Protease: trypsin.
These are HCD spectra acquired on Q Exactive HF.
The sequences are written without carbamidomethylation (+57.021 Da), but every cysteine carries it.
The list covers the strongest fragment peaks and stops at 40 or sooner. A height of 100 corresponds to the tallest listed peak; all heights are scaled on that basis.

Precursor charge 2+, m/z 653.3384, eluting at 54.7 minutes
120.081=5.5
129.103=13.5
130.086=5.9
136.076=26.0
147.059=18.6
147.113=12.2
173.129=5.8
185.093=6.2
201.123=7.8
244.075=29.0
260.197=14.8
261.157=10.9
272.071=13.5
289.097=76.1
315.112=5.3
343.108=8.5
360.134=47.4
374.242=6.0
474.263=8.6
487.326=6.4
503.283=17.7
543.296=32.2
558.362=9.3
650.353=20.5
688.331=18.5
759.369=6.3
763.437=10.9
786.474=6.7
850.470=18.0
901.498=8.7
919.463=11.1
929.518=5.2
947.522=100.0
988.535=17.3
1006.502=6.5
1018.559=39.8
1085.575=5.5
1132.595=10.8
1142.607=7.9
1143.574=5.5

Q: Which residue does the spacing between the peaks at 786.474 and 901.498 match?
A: The step is 115.024; aspartate (D) has residue mass 115.027 and matches it.

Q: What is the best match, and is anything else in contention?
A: YGPSDDIALLNK
Est. probability: 99%

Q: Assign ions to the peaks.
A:
| m/z | ion |
|---|---|
| 129.103 | y1-H2O |
| 130.086 | y1-NH3 |
| 136.076 | imm Y |
| 147.113 | y1 |
| 261.157 | y2 |
| 374.242 | y3 |
| 487.326 | y4 |
| 543.296 | y10²⁺ |
| 558.362 | y5 |
| 786.474 | y7 |
| 901.498 | y8 |
| 988.535 | y9 |
| 1142.607 | y11 |

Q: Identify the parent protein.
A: Platelet glycoprotein 4 (cd36, Q6DHC7), residues 382 to 393.